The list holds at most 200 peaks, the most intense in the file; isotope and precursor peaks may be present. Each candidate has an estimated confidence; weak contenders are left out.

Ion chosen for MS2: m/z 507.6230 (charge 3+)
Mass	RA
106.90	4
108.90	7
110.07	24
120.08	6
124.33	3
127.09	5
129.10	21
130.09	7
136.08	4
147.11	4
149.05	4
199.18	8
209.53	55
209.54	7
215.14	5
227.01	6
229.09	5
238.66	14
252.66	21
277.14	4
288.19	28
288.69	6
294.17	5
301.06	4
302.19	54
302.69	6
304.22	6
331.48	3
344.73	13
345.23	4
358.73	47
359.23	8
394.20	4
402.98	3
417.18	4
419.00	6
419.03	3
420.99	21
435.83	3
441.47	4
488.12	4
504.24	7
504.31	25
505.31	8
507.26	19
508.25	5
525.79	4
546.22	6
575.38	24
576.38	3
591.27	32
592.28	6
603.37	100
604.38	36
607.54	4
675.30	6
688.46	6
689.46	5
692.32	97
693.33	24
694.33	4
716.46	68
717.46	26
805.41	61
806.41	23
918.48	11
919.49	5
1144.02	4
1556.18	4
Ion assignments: 147.11 is y1 +K, 504.24 is y4 +NNE, 591.27 is y5 +S, 692.32 is y6 +T, 805.41 is y7 +I, 918.48 is y8 +I, 294.17 is b2 +HR, 504.31 is b4 +PL, 252.66 is b4 2+, 603.37 is b5 +V, 302.19 is b5 2+, 716.46 is b6 +I, 358.73 is b6 2+, 129.10 is y1-H2O, 130.09 is y1-NH3, 675.30 is y6-NH3, 394.20 is y7-H2O 2+, 277.14 is b2-NH3, 575.38 is a5, 688.46 is a6, 215.14 is IT internal, 229.09 is NN internal, 417.18 is TSNN internal, 110.07 is imm. H, 302.69 is b5 2+ M+1, 359.23 is b6 2+ M+1, 505.31 is b4 M+1, 576.38 is a5 M+1, 592.28 is y5 M+1, 604.38 is b5 M+1, 689.46 is a6 M+1, 693.33 is y6 M+1, 694.33 is y6 M+2, 717.46 is b6 M+1, 806.41 is y7 M+1, 919.49 is y8 M+1
Top candidate: HRPLVIITSNNEK
Match probability: 99%
Alternatives: none in contention
Chemical formula: C66H113N21O20
Calculated monoisotopic mass: 1519.8471 Da
Precursor error: +0.1 ppm
Intensity explained: 74%
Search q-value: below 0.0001
Taxon: Cupriavidus necator
Neutral mass: 1519.847 Da

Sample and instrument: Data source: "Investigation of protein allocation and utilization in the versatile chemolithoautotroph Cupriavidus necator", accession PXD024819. The sample is from Cupriavidus necator H16. Sample conditions: strain: H16 (DSM 428); genome: GCA_000009285.2; material: whole cells; setting: chemostat steady state; medium: minimal medium, ammonium limitation (fructose carbon source); dilution rate: 0.20 per hour. Proteins were proteolysed with trypsin. Data were collected with HCD fragmentation on Q Exactive HF.